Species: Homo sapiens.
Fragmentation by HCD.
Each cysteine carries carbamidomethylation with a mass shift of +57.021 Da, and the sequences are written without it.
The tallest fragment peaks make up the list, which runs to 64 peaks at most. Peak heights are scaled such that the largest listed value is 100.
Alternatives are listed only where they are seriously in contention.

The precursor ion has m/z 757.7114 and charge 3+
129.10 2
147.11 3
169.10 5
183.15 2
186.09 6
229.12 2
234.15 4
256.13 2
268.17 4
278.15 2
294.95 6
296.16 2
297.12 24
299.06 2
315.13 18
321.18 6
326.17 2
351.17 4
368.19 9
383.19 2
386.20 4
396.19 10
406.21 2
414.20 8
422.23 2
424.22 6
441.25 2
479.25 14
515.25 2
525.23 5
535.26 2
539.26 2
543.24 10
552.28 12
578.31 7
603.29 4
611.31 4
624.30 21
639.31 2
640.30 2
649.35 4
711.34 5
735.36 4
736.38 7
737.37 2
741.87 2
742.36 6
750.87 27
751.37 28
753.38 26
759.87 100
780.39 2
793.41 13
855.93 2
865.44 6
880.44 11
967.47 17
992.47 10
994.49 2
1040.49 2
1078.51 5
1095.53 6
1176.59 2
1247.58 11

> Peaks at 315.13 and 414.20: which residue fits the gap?
gap=99.07; residue=valine (V); residue mass=99.07

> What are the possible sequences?
EGQVEPLPPTQQSSGSAVGTSSK
ID confidence: 99%
Alternative assignments: -

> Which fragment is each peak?
y1-H2O 129.10
y1 147.11
int GQ 186.09
int VE 229.12
y2 234.15
int PPT-H2O 278.15
int PPT 296.16
b3-H2O 297.12
b3 315.13
y3 321.18
int VEP 326.17
a4 386.20
b4-H2O 396.19
b4 414.20
y4 422.23
int PPTQ 424.22
y5 479.25
a5 515.25
b5-H2O 525.23
y12-H2O 2+ 539.26
b5 543.24
int PPTQQ 552.28
y6 578.31
y13-H2O 2+ 603.29
int PPTQQS 639.31
b6 640.30
y7 649.35
y15 2+ 711.34
b7-H2O 735.36
y8 736.38
y16-H2O 2+ 750.87
y16-NH3 2+ 751.37
b7 753.38
y16 2+ 759.87
y9 793.41
y18-H2O 2+ 855.93
y10 880.44
y11 967.47
y12-NH3 1078.51
y12 1095.53
b11 1176.59